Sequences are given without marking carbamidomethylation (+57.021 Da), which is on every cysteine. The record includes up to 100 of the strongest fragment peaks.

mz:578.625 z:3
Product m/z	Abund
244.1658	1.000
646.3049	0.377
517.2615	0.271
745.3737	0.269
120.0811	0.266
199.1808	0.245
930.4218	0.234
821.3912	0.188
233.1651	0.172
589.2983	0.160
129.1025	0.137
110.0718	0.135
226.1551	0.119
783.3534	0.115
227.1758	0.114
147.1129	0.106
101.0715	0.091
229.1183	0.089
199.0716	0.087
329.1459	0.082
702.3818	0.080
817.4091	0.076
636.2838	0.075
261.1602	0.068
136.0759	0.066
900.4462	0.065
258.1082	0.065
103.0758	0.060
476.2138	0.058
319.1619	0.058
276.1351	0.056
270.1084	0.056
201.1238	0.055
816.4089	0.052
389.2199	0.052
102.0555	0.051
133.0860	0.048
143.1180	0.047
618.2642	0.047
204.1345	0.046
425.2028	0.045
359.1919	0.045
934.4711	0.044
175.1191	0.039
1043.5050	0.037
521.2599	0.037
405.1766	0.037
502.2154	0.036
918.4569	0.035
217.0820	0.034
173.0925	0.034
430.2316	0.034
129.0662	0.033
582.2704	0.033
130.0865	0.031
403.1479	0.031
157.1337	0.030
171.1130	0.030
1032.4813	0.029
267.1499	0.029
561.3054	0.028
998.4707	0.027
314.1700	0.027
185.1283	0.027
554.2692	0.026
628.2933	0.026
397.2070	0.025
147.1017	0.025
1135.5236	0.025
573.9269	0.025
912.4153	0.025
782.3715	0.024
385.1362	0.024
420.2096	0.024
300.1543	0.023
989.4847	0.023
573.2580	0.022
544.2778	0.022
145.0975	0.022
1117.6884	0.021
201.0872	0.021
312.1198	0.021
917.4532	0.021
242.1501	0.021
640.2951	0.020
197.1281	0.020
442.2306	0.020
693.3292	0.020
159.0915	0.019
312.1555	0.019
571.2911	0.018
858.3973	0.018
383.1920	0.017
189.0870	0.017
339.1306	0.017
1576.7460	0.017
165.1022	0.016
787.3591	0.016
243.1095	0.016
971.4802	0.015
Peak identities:
147.1129: y1 +K
244.1658: y2 +P
359.1919: y3 +D
430.2316: y4 +A
517.2615: y5 +S
646.3049: y6 +E
745.3737: y7 +V
816.4089: y8 +A
917.4532: y9 +T
1032.4813: y10 +D
261.1602: b2 +LF
389.2199: b3 +Q
589.2983: b5 +EA
702.3818: b6 +I
817.4091: b7 +D
918.4569: b8 +T
989.4847: b9 +A
129.1025: y1-H2O
130.0865: y1-NH3
226.1551: y2-H2O
628.2933: y6-H2O
571.2911: b5-H2O
900.4462: b8-H2O
971.4802: b9-H2O
233.1651: a2
561.3054: a5
143.1180: internal AV-CO
145.0975: internal TA-CO
157.1337: internal AI-CO
171.1130: internal AV
173.0925: internal TA
185.1283: internal AI
189.0870: internal DT-CO
199.0716: internal DT-H2O
201.0872: internal EA
201.1238: internal ID-CO
217.0820: internal DT
229.1183: internal ID
258.1082: internal QE
276.1351: internal FQ
300.1543: internal AID
314.1700: internal EAI
329.1459: internal QEA
403.1479: internal ESAD
405.1766: internal FQE
442.2306: internal QEAI
476.2138: internal FQEA
101.0715: Q immonium
102.0555: E immonium
120.0811: F immonium
Best hit: LFQEAIDTAVESADPK (prob. 99%)
PTMs: none | Calculated mass: 1732.8519 Da | Intensity explained: 66% | Bonds covered: 13 of 15 | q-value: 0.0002 | Source protein: Clathrin heavy chain (Tb10.70.0830, Q38B01) | Residues: 1549-1564 | Taxon: Trypanosoma brucei | Residues whose order the peaks leave open: L1-F2, E4-A5

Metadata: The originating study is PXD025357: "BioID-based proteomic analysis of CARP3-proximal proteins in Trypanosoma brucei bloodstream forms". The sample was obtained from Trypanosoma brucei. BioID streptavidin enrichment; short SDS-PAGE single band, reduction, alkylation, in-gel trypsin digest; nanoLC C18 108 min gradient on Q Exactive, positive mode, top-12 data-dependent HCD. Sample conditions: material: cells; time: bloodstream form. Protein digestion was performed with trypsin. Spectra were acquired on Q Exactive. The software merged each recognised isotope cluster into one peak at charge 1.